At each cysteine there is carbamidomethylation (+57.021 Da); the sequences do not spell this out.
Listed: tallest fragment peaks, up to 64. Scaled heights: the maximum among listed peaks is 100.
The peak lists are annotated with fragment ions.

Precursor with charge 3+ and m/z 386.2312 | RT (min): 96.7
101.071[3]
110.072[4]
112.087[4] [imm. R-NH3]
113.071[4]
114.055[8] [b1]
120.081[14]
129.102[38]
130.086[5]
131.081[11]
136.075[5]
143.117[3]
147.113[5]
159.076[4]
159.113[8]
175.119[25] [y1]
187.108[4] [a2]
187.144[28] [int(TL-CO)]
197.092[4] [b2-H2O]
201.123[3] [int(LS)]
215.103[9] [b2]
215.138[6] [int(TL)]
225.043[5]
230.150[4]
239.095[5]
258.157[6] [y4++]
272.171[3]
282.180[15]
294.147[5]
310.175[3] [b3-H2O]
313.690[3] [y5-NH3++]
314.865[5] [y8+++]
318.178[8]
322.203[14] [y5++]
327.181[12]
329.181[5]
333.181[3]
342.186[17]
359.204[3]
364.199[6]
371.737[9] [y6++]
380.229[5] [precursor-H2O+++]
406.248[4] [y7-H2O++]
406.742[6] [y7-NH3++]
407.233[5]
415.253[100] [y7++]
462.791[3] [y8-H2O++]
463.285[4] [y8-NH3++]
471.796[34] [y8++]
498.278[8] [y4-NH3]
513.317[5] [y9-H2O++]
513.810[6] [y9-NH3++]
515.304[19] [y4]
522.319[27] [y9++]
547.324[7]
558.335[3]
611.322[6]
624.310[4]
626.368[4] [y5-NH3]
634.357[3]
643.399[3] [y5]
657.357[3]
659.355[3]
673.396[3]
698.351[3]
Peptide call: (ac)-ATLSVKPSRR - 99%
Modifications: acetylation on the N-terminus
Chemical formula: C49H89N17O15
Matched intensity: 60%
Species: Homo sapiens
Neutral mass: 1155.672 Da
Stretches of unproven order: P7-R9

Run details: Organism(s): Homo sapiens. The protease used was trypsin. Fragmentation was carried out by HCD.